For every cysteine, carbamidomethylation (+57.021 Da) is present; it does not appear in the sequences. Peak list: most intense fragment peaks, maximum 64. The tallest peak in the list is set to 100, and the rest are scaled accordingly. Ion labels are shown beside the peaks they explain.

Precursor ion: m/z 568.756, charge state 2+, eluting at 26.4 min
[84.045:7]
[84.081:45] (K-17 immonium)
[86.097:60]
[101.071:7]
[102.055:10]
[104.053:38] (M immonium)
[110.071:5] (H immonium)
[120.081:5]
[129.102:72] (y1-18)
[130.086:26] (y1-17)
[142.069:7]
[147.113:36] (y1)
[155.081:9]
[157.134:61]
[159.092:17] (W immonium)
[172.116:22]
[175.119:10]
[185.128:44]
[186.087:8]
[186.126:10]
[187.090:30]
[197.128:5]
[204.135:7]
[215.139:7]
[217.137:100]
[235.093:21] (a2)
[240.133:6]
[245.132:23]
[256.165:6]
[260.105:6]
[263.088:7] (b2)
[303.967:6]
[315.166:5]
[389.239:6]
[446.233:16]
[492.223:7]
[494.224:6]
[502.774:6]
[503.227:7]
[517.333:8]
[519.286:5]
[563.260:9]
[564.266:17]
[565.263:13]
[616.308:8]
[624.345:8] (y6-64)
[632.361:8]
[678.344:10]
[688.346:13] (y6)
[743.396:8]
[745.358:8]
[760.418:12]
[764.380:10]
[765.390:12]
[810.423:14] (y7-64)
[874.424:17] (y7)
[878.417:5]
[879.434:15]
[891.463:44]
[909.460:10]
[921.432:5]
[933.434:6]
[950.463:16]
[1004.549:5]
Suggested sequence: MMWSM[Oxidation]HVAK [confident, 98%]
Modifications: oxidation on M5; Formula: C49H77N13O12S3; Theoretical neutral mass: 1135.4977 Da; Share of listed intensity explained: 30%; Bonds covered: 3 of 8; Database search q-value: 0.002; Observed mass: 1135.497 Da; Order not fixed by the main ion series: S4-A8

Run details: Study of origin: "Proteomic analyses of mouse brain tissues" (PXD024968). The analysed material came from Mus musculus. The protease used was trypsin. Spectra were acquired by HCD fragmentation; the instrument was Q Exactive HF.